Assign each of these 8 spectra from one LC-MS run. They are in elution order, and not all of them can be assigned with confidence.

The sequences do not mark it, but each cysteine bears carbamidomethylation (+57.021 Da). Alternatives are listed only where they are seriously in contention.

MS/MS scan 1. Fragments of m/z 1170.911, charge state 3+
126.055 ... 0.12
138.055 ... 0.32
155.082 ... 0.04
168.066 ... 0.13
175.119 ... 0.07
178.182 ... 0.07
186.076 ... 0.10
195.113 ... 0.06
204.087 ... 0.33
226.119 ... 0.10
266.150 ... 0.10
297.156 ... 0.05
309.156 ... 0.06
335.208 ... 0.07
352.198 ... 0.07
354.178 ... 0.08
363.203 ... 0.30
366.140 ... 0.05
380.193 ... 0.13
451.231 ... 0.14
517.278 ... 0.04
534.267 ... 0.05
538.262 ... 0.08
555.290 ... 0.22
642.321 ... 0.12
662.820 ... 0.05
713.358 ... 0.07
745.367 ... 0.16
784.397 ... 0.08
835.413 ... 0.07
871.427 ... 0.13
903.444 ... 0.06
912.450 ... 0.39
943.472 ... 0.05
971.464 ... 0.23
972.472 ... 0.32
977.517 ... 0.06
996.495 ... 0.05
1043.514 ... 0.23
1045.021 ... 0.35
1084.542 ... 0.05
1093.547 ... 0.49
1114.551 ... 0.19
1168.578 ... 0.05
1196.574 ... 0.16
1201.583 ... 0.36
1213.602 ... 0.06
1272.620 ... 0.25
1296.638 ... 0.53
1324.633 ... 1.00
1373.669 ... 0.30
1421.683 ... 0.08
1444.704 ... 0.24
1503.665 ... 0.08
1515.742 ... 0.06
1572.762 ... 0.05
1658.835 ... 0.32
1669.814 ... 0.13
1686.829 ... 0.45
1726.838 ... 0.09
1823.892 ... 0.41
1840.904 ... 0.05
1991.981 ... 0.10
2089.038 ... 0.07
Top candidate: not identified

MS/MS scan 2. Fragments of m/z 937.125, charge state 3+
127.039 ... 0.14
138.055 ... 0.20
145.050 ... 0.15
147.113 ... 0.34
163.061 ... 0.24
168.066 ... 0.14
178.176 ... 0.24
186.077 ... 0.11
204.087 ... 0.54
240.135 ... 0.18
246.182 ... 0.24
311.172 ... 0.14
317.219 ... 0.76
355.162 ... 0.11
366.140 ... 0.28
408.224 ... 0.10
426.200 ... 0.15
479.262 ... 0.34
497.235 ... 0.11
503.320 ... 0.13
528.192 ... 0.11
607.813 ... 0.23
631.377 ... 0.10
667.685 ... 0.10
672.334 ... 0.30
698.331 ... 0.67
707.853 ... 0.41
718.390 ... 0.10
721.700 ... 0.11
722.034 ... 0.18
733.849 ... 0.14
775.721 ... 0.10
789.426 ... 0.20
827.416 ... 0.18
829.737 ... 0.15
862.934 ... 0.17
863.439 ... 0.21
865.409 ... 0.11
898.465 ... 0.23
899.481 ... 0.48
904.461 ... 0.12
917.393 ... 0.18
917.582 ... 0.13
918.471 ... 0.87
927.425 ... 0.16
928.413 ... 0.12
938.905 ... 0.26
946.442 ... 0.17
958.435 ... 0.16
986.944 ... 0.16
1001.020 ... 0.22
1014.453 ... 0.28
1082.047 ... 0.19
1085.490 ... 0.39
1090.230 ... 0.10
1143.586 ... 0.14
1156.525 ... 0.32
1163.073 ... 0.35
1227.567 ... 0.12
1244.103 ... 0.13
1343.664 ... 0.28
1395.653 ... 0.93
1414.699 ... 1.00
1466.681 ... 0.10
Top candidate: APAPAAPAAAEPQAEAPAAAASS(ph)EQSVAVK
Probability: 0.95
Explained peaks: b16 1414.70; y14 1395.65; b11 918.47; y3 317.22; y14 2+ 698.33; y10 1085.49; y1 147.11; b6 479.26; y11 1156.53; b15 1343.66; y9 1014.45; y2 246.18; b10 789.43; b3 240.14; y19 2+ 946.44; y8 927.43; int AEPQ 426.20; int APAA 311.17; y15 2+ 733.85; b13 1143.59; y5 503.32; y12 1227.57; precursor-H3PO4 3+ 904.46; int EPQ 355.16; int PQAEA 497.24; y6 631.38; y15 1466.68; b9 718.39; b5 408.22

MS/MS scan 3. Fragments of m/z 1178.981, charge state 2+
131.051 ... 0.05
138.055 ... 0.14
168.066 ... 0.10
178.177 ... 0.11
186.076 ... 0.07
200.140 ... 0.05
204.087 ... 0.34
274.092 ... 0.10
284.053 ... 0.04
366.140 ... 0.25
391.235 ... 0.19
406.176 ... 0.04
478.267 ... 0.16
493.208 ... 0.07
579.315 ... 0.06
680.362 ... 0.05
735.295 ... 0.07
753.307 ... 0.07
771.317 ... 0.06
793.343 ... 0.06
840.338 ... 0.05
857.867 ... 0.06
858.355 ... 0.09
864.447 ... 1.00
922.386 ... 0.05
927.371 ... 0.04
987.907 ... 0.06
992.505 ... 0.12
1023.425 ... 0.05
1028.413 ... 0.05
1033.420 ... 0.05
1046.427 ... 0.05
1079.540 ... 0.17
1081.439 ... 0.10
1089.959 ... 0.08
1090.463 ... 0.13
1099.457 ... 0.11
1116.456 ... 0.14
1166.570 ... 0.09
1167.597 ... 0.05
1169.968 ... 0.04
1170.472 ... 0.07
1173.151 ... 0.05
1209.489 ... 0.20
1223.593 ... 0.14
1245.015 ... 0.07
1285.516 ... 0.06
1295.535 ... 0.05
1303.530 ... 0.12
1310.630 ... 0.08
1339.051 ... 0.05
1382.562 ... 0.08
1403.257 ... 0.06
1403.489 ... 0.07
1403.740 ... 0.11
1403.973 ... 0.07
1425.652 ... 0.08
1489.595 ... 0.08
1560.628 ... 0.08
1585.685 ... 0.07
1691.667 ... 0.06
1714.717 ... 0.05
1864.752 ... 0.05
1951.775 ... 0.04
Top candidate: AKPDGAAGMAAEEEEDEYSGGLC
Probability: 0.60
Other contenders: something unlisted, probability 0.40
Explained peaks: b22 2+ isotope 1090.46; b22-NH3 2+ 1081.44; b22 2+ 1089.96; precursor-NH3 2+ 1170.47; y5 493.21; b2 200.14; b18 1864.75; b21 2+ 1033.42; y4 406.18; precursor-H2O 2+ 1169.97; b19 1951.78

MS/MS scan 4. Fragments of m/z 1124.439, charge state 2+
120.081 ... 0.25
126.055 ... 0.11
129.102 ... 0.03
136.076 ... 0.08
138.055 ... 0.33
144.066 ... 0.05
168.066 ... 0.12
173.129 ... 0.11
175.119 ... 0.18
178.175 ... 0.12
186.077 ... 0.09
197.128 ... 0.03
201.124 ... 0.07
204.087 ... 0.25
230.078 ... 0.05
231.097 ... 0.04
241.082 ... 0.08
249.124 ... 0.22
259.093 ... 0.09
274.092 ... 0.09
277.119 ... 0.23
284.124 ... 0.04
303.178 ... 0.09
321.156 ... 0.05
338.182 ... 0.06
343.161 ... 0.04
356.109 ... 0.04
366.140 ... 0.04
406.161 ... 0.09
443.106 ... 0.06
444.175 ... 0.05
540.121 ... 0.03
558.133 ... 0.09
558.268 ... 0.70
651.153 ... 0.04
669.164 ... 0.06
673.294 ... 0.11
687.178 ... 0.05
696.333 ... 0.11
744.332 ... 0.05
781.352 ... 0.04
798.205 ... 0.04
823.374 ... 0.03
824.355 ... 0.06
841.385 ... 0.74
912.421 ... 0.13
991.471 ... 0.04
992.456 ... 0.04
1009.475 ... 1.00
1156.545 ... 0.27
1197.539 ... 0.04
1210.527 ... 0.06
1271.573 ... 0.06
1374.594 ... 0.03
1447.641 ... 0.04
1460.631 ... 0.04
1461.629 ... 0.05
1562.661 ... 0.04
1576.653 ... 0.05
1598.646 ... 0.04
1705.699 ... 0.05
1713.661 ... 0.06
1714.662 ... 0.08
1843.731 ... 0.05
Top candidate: FEEEDDD(-h2o)DDFPAPADGYYR
Probability: 0.30
Other contenders: FEEEDDDD(-h2o)DFPAPADGYYR, probability 0.25; FEEEDD(-h2o)DDDFPAPADGYYR, probability 0.25; something unlisted, probability 0.20
Same sequence; the site is what is uncertain.
Explained peaks (first sequence): y9 1009.48; y7 841.39; y4 558.27; y10 1156.55; Imm-F 120.08; b2 277.12; a2 249.12; y1 175.12; y8 912.42; y5 673.29; int EE 259.09; b3 406.16; int EE-H2O 241.08; y15 isotope 1714.66; Imm-Y 136.08; y11 1271.57; y15 1713.66; y2 338.18; y7-NH3 824.36; int DDD(-h2o)D 443.11; y6 744.33; y2-NH3 321.16; y9-NH3 992.46; int EE-CO 231.10; y14 1598.65; int PAD 284.12; y9-H2O 991.47; y7-H2O 823.37

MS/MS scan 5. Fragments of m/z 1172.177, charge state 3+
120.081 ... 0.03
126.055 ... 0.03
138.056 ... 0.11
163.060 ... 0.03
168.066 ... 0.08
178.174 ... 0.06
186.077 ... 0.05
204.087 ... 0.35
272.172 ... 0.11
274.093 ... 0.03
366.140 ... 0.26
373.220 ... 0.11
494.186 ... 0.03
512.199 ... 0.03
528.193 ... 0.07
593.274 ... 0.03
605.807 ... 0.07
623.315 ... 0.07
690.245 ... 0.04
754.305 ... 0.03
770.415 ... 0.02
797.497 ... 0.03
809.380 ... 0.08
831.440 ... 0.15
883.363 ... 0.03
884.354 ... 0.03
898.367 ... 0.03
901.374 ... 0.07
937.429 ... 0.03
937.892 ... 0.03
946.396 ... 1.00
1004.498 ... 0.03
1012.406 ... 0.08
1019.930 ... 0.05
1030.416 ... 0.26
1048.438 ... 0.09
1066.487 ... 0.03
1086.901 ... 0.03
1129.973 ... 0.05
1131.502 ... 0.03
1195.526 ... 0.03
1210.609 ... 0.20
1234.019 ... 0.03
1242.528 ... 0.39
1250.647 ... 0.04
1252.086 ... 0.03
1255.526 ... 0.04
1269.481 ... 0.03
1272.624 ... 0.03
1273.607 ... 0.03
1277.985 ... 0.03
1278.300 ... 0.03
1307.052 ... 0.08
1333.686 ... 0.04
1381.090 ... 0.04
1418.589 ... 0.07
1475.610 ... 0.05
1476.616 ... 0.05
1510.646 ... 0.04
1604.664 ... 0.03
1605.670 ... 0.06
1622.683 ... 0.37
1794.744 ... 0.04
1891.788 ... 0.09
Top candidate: TYDNPYFEPQYGFPPEEDEEEQGESYTPR via the M+1 peak
Probability: 0.90
Explained peaks: y16 2+ 946.40; y21 2+ 1242.53; b13 1622.68; b8 1030.42; y3 373.22; y2 272.17; y16 1891.79; y18 2+ 1048.44; y7 809.38; b8-H2O 1012.41; y22 2+ 1307.05; b7 901.37; y5 623.32; b11 1418.59; b13-H2O isotope 1605.67; y19 2+ 1129.97; b12 isotope 1476.62; b12 1475.61; y17 2+ 1019.93; b10 1255.53; y15 1794.74; y25 2+ 1510.65; Imm-F 120.08; b13-H2O 1604.66; b7-NH3 884.35; y9 1066.49; y10 1195.53; b4 494.19; b6 754.31; y21-NH3 2+ 1234.02; b7-H2O 883.36; int PQYGF 593.27

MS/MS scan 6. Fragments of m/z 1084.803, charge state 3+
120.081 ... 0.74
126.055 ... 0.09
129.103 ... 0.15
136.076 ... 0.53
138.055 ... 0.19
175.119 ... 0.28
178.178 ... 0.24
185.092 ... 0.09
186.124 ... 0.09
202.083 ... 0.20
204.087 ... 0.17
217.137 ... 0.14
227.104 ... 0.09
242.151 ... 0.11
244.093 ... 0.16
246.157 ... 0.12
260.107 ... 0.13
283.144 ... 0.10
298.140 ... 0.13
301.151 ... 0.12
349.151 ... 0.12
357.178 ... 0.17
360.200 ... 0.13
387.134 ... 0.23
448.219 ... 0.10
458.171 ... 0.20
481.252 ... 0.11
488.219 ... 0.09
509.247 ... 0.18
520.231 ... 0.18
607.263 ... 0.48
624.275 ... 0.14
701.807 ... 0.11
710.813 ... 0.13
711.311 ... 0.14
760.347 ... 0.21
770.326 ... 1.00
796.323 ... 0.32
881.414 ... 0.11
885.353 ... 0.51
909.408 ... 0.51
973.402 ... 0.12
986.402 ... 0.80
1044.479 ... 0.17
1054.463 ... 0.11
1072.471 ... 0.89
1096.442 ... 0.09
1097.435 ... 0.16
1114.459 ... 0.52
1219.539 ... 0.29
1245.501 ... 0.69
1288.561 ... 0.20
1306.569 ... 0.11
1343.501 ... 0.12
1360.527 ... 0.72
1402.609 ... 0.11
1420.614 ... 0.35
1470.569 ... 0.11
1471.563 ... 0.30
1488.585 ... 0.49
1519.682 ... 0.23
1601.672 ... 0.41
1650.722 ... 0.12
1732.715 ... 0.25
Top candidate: VSQGHN(deam)GDLYFSNVMLQDMQTDYSCNAR via the M+1 peak
Probability: 0.90
Explained peaks: y6 770.33; b10 1072.47; y8 986.40; Imm-F 120.08; y11 1360.53; y10 1245.50; Imm-Y 136.08; y9 1114.46; y7 885.35; b9 909.41; y12 1488.59; y5 607.26; y13 1601.67; b13 1420.61; b8 796.32; y12-NH3 1471.56; b11 1219.54; y1 175.12; y14 1732.72; b14 1519.68; b14 2+ 760.35; b12-H2O 1288.56; int SN 202.08; b5 509.25; y4 520.23; int LQD 357.18; a10 1044.48; int QD 244.09; y9-NH3 1097.44; b6 624.28; b13 2+ isotope 711.31; y3 360.20; int MQ 260.11; b3-NH3 298.14; b13 2+ 710.81; int SNV 301.15; y11-NH3 1343.50; y2 246.16; int FSN 349.15; b15 1650.72; y12-H2O 1470.57; a5 481.25; b13-H2O 1402.61; b10-H2O 1054.46; b13-H2O 2+ 701.81; int LQ 242.15; a9 881.41; b12 1306.57; int FSNV 448.22; int MLQD 488.22; y9-H2O 1096.44

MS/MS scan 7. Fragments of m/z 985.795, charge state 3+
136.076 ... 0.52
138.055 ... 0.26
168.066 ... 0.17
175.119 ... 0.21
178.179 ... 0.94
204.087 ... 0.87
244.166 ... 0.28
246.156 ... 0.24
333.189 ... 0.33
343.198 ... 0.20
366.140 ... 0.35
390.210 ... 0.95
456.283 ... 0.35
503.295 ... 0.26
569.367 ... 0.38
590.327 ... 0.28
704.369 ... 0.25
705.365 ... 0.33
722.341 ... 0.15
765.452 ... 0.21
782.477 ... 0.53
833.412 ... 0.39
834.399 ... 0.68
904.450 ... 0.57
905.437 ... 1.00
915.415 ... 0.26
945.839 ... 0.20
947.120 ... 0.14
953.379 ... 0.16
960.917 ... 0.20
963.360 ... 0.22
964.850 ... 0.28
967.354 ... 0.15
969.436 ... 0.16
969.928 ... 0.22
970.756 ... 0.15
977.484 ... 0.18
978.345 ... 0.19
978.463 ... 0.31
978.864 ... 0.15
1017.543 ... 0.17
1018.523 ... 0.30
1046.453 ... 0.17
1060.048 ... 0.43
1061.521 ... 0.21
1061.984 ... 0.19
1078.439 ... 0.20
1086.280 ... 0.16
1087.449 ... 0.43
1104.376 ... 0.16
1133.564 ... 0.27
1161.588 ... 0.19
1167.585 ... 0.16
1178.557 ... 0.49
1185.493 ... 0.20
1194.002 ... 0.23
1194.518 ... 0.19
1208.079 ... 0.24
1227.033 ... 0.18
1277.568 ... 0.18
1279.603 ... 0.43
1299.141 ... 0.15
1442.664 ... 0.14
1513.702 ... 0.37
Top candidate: TLQLLNVGEEDDGEYTCLAEN(deam)SLGSAR
Probability: 0.65
Other contenders: something unlisted, probability 0.35
Explained peaks: y9 905.44; y4 390.21; y8 834.40; b7 782.48; Imm-Y 136.08; y11 1178.56; y20 2+ 1087.45; y12 1279.60; b5 569.37; b14 1513.70; b4 456.28; y3 333.19; y10 1018.52; y6 590.33; y5 503.30; y2 246.16; y22 2+ 1194.00; y1 175.12; b7-NH3 765.45; b3 343.20; y20-H2O 2+ 1078.44; y22-NH3 2+ 1185.49; y13 1442.66

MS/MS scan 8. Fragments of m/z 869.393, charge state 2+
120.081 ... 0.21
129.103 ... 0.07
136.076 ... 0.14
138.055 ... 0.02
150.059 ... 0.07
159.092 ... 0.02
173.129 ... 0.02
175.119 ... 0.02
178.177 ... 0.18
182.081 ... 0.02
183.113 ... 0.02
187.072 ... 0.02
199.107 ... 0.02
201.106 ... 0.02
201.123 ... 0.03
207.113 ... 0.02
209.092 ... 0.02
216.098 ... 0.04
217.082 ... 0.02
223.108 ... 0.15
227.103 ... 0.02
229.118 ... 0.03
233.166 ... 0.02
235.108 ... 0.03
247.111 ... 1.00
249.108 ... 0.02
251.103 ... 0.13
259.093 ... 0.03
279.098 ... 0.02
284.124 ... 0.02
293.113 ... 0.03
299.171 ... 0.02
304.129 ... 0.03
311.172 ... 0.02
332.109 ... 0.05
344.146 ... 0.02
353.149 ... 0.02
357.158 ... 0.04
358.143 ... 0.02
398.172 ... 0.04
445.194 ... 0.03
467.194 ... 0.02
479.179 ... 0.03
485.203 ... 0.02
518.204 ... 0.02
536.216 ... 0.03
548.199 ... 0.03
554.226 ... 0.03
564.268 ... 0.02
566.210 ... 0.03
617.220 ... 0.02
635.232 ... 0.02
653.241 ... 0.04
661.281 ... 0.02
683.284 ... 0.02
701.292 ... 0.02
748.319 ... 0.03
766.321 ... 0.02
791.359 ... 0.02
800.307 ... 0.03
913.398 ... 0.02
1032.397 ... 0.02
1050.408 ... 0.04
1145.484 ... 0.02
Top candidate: SYFSSFTDDIISQPM
Probability: 0.90
Explained peaks: y2 247.11; Imm-F 120.08; a2 223.11; Imm-Y 136.08; b2 251.10; y1 150.06; int TDD 332.11; b3 398.17; b9 1050.41; y3-H2O 357.16; int SQ 216.10; int IS 201.12; int FTDD 479.18; int DI 229.12; int FS 235.11; int TDDI 445.19; b5-H2O 554.23; b4-H2O 467.19; b9-H2O 1032.40; int FS-CO 207.11; b6-H2O 701.29; int IS-CO 173.13; b4 485.20; int DDI 344.15; b10-H2O 1145.48; y3-NH3 358.14; int TD 217.08; int IS-H2O 183.11

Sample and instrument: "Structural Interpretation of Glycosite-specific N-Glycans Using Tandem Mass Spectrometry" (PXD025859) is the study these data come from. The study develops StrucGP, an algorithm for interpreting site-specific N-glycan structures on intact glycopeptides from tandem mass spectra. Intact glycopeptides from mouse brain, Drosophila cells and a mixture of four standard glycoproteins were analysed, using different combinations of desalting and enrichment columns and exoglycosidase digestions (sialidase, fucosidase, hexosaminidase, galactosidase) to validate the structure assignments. Proteins reduced (DTT), alkylated (iodoacetamide), trypsin digested twice, desalted on C18/HLB; intact glycopeptides enriched by Oasis MAX and/or ZIC-HILIC in different orders; some treated with exoglycosidases; LC-MS/MS on Orbitrap Fusion Lumos with stepped collision energy. Digestion protease: trypsin. Spectra were recorded on Orbitrap Fusion Lumos using HCD fragmentation.